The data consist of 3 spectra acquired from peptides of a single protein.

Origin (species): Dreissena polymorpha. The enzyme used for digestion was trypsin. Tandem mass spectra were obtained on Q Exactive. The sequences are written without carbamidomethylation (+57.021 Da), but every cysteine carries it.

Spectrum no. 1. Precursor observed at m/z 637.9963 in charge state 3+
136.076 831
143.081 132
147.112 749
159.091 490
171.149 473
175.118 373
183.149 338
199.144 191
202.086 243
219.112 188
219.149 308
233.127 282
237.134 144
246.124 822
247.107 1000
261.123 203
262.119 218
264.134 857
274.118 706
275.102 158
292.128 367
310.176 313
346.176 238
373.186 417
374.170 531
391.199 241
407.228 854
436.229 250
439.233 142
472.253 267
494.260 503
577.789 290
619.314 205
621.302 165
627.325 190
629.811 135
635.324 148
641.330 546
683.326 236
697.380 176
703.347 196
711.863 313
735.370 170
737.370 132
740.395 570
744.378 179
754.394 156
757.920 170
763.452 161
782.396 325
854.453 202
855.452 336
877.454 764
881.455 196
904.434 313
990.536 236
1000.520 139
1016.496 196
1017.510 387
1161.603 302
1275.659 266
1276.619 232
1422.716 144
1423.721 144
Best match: QYVVFNGNLHVFSPYK
Posterior probability: 99%
Also possible: none
Peaks accounted for: 136.076 (immonium Y); 147.112 (y1); 171.149 (int(VV-28)); 199.144 (int(VV)); 233.127 (int(PY-28)); 237.134 (int(HV)); 261.123 (int(PY)); 262.119 (int(FN)); 264.134 (a2); 274.118 (b2-18); 275.102 (b2-17); 292.128 (b2); 310.176 (y2); 373.186 (b3-18); 374.170 (b3-17); 391.199 (b3); 407.228 (y3); 439.233 (y7^2+); 472.253 (b4-18); 494.260 (y4); 577.789 (b10-18^2+); 627.325 (b11-18^2+); 629.811 (y11-17^2+); 641.330 (y5); 703.347 (y12-17^2+); 711.863 (y12^2+); 740.395 (y6); 744.378 (b13-18^2+); 877.454 (y7); 904.434 (b8-18); 990.536 (y8); 1017.510 (b9-18); 1161.603 (y10); 1275.659 (y11); 1422.716 (y12); 1423.721 (y12 isotope)

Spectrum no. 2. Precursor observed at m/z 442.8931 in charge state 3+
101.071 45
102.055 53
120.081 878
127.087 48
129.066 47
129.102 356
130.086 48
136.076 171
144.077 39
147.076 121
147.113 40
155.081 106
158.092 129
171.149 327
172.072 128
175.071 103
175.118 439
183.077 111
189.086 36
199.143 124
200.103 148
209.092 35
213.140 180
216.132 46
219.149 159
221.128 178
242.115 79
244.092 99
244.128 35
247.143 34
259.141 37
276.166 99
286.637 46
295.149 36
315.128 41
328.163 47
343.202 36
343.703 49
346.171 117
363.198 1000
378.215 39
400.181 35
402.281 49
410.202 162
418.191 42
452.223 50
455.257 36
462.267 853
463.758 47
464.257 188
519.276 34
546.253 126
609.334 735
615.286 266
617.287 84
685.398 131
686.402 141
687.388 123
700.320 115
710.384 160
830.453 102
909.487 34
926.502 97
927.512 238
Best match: SSKDQATFVSTR
Posterior probability: 99%
Also possible: none
Peaks accounted for: 101.071 (immonium Q); 120.081 (immonium F); 147.076 (a2); 158.092 (y1-17); 175.071 (b2); 175.118 (y1); 189.086 (int(ST)); 200.103 (int(QA)); 216.132 (int(SK)); 219.149 (int(FV-28)); 244.092 (int(DQ)); 244.128 (int(KD)); 247.143 (int(FV)); 259.141 (y2-17); 276.166 (y2); 315.128 (int(DQA)); 346.171 (y3-17); 363.198 (y3); 400.181 (b4-18); 418.191 (b4); 462.267 (y4); 546.253 (b5); 609.334 (y5); 617.287 (b6); 700.320 (b7-18); 710.384 (y6)

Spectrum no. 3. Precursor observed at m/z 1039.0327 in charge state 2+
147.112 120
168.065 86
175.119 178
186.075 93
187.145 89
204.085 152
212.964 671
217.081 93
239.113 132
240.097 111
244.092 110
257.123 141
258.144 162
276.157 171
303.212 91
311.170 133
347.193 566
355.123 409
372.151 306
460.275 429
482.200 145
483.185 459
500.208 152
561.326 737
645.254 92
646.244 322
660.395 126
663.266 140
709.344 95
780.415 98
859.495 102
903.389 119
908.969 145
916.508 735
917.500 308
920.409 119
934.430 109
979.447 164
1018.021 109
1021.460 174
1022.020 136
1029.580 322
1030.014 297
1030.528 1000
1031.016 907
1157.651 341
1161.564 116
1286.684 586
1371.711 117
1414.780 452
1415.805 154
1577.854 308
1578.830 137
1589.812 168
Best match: QDQQYKEQLGAQVTLAEK
Posterior probability: 99%
Also possible: none
Peaks accounted for: 147.112 (y1); 244.092 (b2); 257.123 (int(QQ)); 258.144 (y2-18); 276.157 (y2); 347.193 (y3); 355.123 (b3-17); 372.151 (b3); 460.275 (y4); 482.200 (b4-18); 483.185 (b4-17); 500.208 (b4); 561.326 (y5); 645.254 (b5-18); 646.244 (b5-17); 660.395 (y6); 663.266 (b5); 709.344 (b12^2+); 780.415 (y14-18^2+); 859.495 (y8); 903.389 (b7-17); 908.969 (y16-17^2+); 916.508 (y9); 917.500 (y16^2+); 920.409 (b7); 1029.580 (y10); 1030.014 (p-18^2+); 1030.528 (p-17^2+); 1157.651 (y11); 1161.564 (b9); 1286.684 (y12); 1414.780 (y13); 1577.854 (y14)

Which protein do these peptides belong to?
Dolichyl-diphosphooligosaccharide--protein glycosyltransferase subunit 1 (DPMN_005286, A0A9D4MRV9).

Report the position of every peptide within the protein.
QYVVFNGNLHVFSPYK (151-166), SSKDQATFVSTR (503-514), QDQQYKEQLGAQVTLAEK (552-569).

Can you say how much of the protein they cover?
46/606 residues (8%).